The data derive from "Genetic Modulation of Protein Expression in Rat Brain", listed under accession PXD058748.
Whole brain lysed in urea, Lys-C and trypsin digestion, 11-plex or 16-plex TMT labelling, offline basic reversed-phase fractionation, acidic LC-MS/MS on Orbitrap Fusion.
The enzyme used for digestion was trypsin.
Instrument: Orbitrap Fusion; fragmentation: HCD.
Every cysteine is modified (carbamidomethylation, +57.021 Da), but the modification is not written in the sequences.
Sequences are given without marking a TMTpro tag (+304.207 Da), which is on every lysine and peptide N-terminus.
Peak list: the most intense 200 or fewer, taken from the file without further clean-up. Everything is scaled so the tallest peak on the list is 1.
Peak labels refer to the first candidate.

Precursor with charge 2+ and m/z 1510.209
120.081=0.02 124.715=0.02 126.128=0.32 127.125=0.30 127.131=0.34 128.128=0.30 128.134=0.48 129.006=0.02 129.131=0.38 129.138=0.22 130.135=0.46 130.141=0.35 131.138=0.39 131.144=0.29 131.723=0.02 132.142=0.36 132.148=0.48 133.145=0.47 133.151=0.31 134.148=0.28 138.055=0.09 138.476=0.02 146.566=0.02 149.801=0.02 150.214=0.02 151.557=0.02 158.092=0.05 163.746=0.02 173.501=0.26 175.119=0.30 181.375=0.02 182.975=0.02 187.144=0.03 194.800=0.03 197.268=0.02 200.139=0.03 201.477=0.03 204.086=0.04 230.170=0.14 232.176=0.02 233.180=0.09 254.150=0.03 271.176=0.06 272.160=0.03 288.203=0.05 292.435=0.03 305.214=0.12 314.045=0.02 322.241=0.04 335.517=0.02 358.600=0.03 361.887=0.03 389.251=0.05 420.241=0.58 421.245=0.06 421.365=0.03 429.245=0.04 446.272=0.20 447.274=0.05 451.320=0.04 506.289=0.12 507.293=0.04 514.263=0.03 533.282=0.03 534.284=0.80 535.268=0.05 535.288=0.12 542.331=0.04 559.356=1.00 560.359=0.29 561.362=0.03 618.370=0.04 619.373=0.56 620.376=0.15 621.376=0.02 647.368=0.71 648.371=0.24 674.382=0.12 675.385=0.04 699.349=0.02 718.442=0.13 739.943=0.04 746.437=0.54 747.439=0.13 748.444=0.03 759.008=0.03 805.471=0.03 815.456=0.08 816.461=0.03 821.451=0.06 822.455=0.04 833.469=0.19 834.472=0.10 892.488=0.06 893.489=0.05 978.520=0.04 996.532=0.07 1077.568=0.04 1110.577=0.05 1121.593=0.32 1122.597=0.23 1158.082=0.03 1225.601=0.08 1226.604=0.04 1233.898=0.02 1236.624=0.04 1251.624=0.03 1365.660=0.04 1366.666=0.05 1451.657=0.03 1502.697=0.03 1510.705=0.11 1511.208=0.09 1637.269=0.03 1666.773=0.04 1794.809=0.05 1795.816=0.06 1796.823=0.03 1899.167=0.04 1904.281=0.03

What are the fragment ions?
y_1 +R	175.119
y_2 +L	288.203
y_3 +T	389.251
y_4 +G	446.272
y_5 +I	559.356
y_6 +D	674.382
y_7 +F	821.451
y_8 +A	892.488
y_10 +TQ	1121.593
y_11 +D	1236.624
y_12 +E	1365.660
y_17	1794.809
b_1 +D	420.241
b_2 +N	534.284
b_3 +I	647.368
b_4 +V	746.437
b_5 +S	833.469
b_6 +Y	996.532
b_7 +N	1110.577
b_8 +D	1225.601
y_1-NH3	158.092
y_2-NH3	271.176
y_4-NH3	429.245
y_5-NH3	542.331
b_5-H2O	815.456
b_6-H2O	978.520
b_11-NH3	1451.657
a_2	506.289
a_3	619.373
a_4	718.442
a_5	805.471
internal-IGT-H2O	254.150
internal-IGT	272.160
F immonium	120.081
cleaved tag	305.214
reporter	126.128
reporter	127.125
reporter	127.131
reporter	128.128
reporter	128.134
reporter	129.131
reporter	129.138
reporter	130.135
reporter	130.141
reporter	131.138
reporter	131.144
reporter	132.142
reporter	132.148
reporter	133.145
reporter	133.151
reporter	134.148
b_1 M+1	421.245
y_4 M+1	447.274
a_2 M+1	507.293
b_2 M+1	535.288
y_5 M+1	560.359
y_5 M+2	561.362
a_3 M+1	620.376
a_3 M+2	621.376
b_3 M+1	648.371
y_6 M+1	675.385
b_4 M+1	747.439
b_4 M+2	748.444
b_5-H2O M+1	816.461
y_7 M+1	822.455
b_5 M+1	834.472
y_8 M+1	893.489
y_10 M+1	1122.597
b_8 M+1	1226.604
y_12 M+1	1366.666
y_17 M+1	1795.816
y_17 M+2	1796.823

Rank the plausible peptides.
DNIVSYNDEGGGEEDTQAFDIGTLR (confidence 99%)

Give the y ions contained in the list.
y1, y2, y3, y4, y5, y6, y7, y8, y10, y11, y12 and y17.

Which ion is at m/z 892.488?
m/z 892.488 corresponds to y_8, i.e. the last 8 residues (AFDIGTLR), charge 1+.